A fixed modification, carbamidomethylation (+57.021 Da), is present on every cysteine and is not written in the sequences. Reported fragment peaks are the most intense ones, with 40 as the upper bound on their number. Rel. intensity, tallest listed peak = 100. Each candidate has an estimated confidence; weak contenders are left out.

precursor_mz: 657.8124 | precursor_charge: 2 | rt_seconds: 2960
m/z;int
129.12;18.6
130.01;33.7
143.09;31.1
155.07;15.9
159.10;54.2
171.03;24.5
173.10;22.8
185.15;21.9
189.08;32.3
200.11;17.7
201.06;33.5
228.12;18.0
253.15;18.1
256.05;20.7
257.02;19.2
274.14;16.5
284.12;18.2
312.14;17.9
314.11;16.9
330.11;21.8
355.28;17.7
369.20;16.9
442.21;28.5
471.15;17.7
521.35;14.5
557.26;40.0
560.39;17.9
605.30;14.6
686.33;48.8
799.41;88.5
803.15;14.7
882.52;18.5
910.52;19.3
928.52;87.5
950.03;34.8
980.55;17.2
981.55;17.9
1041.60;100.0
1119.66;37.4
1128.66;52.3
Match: WSLELEDQER(+10)
Conf.: firm, 99%
Modifications: a heavy SILAC label on R10 | Elemental formula: C50[13C]6H85N11[15N]4O21 | Explained intensity: 49% | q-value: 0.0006 | Source protein: Nuclear pore glycoprotein p62 (NUP62, P37198) | Organism: Homo sapiens
What each peak is: y1 = 185.15 | b2-H2O = 256.05 | b2 = 274.14 | y2 = 314.11 | b3-H2O = 369.20 | y3 = 442.21 | y8++ = 521.35 | y4 = 557.26 | y5 = 686.33 | y6 = 799.41 | y7-H2O = 910.52 | y7 = 928.52 | y8 = 1041.60 | y9 = 1128.66

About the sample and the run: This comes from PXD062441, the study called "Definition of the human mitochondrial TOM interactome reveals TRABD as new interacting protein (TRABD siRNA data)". The sample is from Homo sapiens. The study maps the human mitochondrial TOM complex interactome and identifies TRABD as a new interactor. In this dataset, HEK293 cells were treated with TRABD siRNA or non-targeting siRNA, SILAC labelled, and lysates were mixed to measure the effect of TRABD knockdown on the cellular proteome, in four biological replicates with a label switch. The sample: strain: HEK293 Flp-In T-REx; material: whole cell lysate; medium: SILAC DMEM high glucose with 10% dialyzed FBS; time: 72 h after siRNA transfection; silac mix: TRABD siRNA versus non-targeting siRNA. Digestion: trypsin. Fragmentation was carried out by HCD, with Orbitrap Ascend as the instrument. Expect fragment mass errors of up to 0.5 m/z.